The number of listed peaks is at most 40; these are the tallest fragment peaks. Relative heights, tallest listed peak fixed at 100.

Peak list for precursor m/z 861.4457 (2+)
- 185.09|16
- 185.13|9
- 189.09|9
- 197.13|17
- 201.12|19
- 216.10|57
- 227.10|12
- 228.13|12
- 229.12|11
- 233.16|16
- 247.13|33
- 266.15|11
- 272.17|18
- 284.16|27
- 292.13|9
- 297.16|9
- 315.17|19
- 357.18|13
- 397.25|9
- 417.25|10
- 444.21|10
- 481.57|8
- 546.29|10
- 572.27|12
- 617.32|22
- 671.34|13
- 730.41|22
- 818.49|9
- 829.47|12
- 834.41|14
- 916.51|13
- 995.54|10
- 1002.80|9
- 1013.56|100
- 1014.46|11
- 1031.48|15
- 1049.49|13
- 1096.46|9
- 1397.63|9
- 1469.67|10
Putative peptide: SQVEQVYQSLLTVVE (90%)
Chemical formula: C76H124N18O27
Precursor mass error: -6.7 ppm
Intensity explained: 33%
Bond coverage: 8 of 14
Protein match: Dephospho-CoA kinase (coaE, Q8KD46)
Residues: 194-208
Species: Chlorobaculum tepidum
Precursor neutral mass: 1720.877 Da
Stretches of unproven order: S1-Q2, Q8-S9, L10-V13, V14-E15
Fragment annotation: {"216.10": "b2", "247.13": "y2", "315.17": "b3", "1031.48": "b9-H2O", "834.41": "b7", "1049.49": "b9", "671.34": "b6", "357.18": "int QVE", "572.27": "b5", "229.12": "y2-H2O", "444.21": "b4", "297.16": "b3-H2O"}
Likely co-fragmented peptide: TSIGYYAHIEFDAVPSVIAEIER/3 at m/z 860.77, with b2 189.09, y3 417.25, y4 546.29, y5 617.32, y6 730.41, y7 829.47, y8 916.51, y9 1013.56, b12 1397.63

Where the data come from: The sample was taken from Chlorobaculum tepidum TLS. Experimental condition: material: whole cell lysate; time: 40 hours post incubation. The peptides result from digestion with trypsin. Dissociation method: HCD.